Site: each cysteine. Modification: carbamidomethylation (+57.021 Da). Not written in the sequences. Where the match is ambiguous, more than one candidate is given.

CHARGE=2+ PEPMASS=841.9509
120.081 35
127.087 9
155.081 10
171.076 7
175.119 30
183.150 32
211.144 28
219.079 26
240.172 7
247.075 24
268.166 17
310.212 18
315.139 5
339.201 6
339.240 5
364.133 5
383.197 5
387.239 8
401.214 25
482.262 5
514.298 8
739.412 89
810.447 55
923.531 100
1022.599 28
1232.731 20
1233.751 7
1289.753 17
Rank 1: DMFGPLVLAPQLPER
Match probability: 99%
Modifications: none
Monoisotopic mass: 1681.8862 Da
Matched intensity: 91%
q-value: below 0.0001
Stretches of unproven order: D1-M2, P5-L6, P10-Q11, P13-E14
Fragment annotation:
m/z 120.081: immonium F
m/z 127.087: internal GP-CO
m/z 155.081: internal GP
m/z 175.119: y(1)
m/z 183.150: internal PL-CO
m/z 211.144: internal PL
m/z 219.079: a(2)
m/z 247.075: b(2)
m/z 268.166: internal GPL
m/z 310.212: internal PLV
m/z 339.201: internal PQL
m/z 401.214: y(3)
m/z 514.298: y(4)
m/z 739.412: y(6)
m/z 810.447: y(7)
m/z 923.531: y(8)
m/z 1022.599: y(9)
m/z 1232.731: y(11)
m/z 1289.753: y(12)

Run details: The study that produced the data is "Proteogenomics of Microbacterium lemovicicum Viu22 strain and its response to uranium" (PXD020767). Taxon: Microbacterium sp. LEw-1055. Sample details: strain: Viu22. The proteins underwent trypsin digestion. Acquired on Q Exactive HF.